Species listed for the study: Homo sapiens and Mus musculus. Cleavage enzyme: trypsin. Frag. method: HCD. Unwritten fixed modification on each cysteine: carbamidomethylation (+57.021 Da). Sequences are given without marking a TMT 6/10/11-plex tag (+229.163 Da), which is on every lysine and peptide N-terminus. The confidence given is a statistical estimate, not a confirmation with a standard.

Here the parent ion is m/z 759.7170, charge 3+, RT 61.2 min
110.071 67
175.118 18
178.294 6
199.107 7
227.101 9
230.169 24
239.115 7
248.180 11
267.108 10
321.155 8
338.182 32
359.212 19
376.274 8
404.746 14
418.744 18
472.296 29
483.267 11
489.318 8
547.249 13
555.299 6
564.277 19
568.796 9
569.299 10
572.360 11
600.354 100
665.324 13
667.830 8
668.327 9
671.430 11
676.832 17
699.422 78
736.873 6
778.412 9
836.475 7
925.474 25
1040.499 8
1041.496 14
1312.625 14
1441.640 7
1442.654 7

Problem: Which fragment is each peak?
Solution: immonium H 110.071, y1 175.118, TP internal 199.107, PE internal 227.101, intact tag 230.169, HE-CO internal 239.115, HE internal 267.108, y2-NH3 321.155, y2 338.182, b1 359.212, b5++ 418.744, b2 472.296, b6++ 483.267, y4-NH3 547.249, y4 564.277, b8++ 568.796, b8++ isotope 569.299, a3 572.360, b3 600.354, y5 665.324, b10-H2O++ 667.830, b10-NH3++ 668.327, a4 671.430, b10++ 676.832, b4 699.422, y6 778.412, b5 836.475, y7 925.474, y8 1040.499, y11 1312.625, y12 1441.640, y12 isotope 1442.654

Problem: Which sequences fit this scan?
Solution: ELQVHEGNTDFLTPEYR
Estimated confidence: 0.99

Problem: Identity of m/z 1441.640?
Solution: The ion y12 accounts for m/z 1441.640: the last 12 residues (EGNTDFLTPEYR), charge 1+.

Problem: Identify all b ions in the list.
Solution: b1, b2, b3, b4, b5, b6, b8 and b10.